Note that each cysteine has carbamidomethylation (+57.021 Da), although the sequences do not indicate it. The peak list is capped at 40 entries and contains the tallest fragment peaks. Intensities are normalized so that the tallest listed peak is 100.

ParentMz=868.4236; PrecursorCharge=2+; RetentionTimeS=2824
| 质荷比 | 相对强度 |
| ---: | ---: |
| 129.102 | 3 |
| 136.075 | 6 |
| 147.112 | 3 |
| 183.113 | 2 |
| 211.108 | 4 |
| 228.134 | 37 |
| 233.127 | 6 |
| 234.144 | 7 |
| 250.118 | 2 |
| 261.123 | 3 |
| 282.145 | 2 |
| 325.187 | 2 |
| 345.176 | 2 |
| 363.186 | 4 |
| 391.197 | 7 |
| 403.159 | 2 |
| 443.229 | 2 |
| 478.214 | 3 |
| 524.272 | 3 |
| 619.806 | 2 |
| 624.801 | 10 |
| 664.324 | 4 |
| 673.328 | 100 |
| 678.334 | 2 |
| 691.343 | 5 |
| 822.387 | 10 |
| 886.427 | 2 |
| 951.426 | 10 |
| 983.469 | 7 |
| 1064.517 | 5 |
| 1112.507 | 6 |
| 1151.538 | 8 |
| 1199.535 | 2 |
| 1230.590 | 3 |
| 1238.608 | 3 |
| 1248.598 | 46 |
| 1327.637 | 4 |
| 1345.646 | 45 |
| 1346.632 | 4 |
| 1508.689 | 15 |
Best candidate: INYPPSLEGSSIDESK, very high, 99%
Modifications: none; Molecular formula: C75H118N18O29; Precursor mass error: +0.8 ppm; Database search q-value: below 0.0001; Specificity: one end was not made by the enzyme; Residues whose order the peaks leave open: I1-N2, G9-S10, S11-I12
Ions assigned:
y1-H2O+ 129.102
imm. Y 136.075
y1+ 147.112
b2-NH3+ 211.108
b2+ 228.134
internal YP-CO 233.127
y2+ 234.144
internal YP 261.123
internal PPS 282.145
y3-H2O+ 345.176
y3+ 363.186
b3+ 391.197
y4+ 478.214
internal PPSLE 524.272
y12++ 624.801
y13-H2O++ 664.324
y13++ 673.328
y6+ 678.334
y8+ 822.387
y9+ 951.426
y10+ 1064.517
y11+ 1151.538
y12-H2O+ 1230.590
y12+ 1248.598
y13-H2O+ 1327.637
y13+ 1345.646

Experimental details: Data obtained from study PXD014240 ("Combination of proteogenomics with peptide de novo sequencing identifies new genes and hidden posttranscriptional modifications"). This one is from Sordaria macrospora. Experimental condition: strain: R19027 (wild type); genotype: wild type; genome: PRJNA391581; material: mycelium; time: 7 days; medium: BMM liquid medium; method: trypsin digestion, pH 8. Digestion protease: trypsin.